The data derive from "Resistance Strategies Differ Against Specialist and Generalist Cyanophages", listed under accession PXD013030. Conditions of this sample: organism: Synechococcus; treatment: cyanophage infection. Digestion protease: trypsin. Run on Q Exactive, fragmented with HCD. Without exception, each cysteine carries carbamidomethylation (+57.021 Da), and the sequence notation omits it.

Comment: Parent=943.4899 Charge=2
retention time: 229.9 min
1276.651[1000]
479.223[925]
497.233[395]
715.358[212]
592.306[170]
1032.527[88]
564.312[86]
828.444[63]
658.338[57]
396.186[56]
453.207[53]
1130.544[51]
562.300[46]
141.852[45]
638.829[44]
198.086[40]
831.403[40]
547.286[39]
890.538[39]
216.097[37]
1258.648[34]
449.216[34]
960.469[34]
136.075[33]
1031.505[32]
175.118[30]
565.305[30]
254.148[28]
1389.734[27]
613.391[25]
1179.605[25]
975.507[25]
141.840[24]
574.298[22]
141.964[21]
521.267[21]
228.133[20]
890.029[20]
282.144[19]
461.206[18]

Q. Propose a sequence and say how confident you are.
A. [Gln->pyro-Glu]-QGINTIPFGFIGPDLADK
Chance of being right: 0.99
Alternatives: n/a

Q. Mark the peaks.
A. 658.338 y6; 715.358 y7 +G; 828.444 y8 +I; 975.507 y9 +F; 1032.527 y10 +G; 1179.605 y11 +F; 1276.651 y12 +P; 638.829 y12(2+); 1389.734 y13 +I; 282.144 b3 +[Gln->pyro-Glu]-QGI; 396.186 b4 +N; 497.233 b5 +T; 1258.648 y12-18; 479.223 b5-18; 592.306 b6-18; 254.148 a3; 198.086 int(NT-18); 216.097 int(NT); 228.133 int(IN); 449.216 int(PFGF); 562.300 int(PFGFI)

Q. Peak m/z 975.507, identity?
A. m/z 975.507: y9, the last 9 residues (FIGPDLADK), charge 1+.